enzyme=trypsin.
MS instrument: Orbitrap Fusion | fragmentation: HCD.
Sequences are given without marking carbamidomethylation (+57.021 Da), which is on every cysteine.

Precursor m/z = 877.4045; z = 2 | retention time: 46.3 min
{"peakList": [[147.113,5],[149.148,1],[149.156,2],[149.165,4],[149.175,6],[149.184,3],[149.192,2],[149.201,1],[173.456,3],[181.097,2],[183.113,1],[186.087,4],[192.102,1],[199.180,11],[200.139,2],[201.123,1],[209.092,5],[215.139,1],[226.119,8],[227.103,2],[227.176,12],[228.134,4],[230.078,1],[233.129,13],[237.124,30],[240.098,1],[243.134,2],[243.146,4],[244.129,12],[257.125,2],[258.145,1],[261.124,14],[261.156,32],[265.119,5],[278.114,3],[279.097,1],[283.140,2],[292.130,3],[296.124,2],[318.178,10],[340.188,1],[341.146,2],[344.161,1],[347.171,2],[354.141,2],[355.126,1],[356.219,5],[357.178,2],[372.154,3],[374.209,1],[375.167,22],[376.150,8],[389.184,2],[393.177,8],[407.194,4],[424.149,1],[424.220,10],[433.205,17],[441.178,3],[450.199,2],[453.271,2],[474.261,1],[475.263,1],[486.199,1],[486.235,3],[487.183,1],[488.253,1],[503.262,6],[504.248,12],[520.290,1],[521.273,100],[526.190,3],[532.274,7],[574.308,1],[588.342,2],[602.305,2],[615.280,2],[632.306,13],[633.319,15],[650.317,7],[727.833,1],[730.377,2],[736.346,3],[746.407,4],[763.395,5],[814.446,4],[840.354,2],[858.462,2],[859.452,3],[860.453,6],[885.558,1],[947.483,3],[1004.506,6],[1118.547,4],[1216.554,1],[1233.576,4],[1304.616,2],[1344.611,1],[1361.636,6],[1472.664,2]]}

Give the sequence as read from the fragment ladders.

The precursor is at m/z 877.4045, its charge is 2+, and its neutral mass is 1752.794 Da.

Here is the y series, read from the C-terminus and starting from water plus a proton (19.018):
y1 147.113: +128.095 = K
y2 261.156: +114.043 = N
y3 318.178: +57.022 = G
y4 433.205: +115.027 = D
y5 532.274: +99.069 = V
y6 633.319: +101.045 = T
y7 746.407: +113.088 = L/I
y8 860.453: +114.046 = N
y9 947.483: +87.030 = S
y10 1004.506: +57.023 = G
y11 1118.547: +114.041 = N
y12 1233.576: +115.029 = D
y13 1304.616: +71.040 = A
y14 1361.636: +57.020 = G
Taking the last y ion from MH+ leaves 392.17 = an unassigned stretch

The b series goes from the N-terminus, and its starting value is a proton (1.007):
b2 265.119: +264.112 = a gap that may be T + Y (this step gives no order)
b3 393.177: +128.058 = Q
b4 450.199: +57.022 = G

What the steps support is [264.112 Da]QGADNGSNLTVDGNK; they leave the rest open. Each L may be isoleucine.

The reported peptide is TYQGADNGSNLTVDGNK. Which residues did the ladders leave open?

Gap 264.112 -> TY (264.111)
Total: 1752.791 Da calculated, 1752.794 Da from the precursor.

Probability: 99%
Peak annotations: 147.113 y1 | 261.156 y2 | 318.178 y3 | 433.205 y4 | 532.274 y5 | 633.319 y6 | 746.407 y7 | 860.453 y8 | 947.483 y9 | 1004.506 y10 | 1118.547 y11 | 1233.576 y12 | 1304.616 y13 | 1361.636 y14 | 265.119 b2 | 393.177 b3 | 450.199 b4 | 243.146 y2-H2O | 244.129 y2-NH3 | 1216.554 y12-NH3 | 1344.611 y14-NH3 | 1472.664 y15-NH3 | 736.346 y15-H2O²⁺ | 375.167 b3-H2O | 376.150 b3-NH3 | 237.124 a2 | 257.125 int QGA | 372.154 int QGAD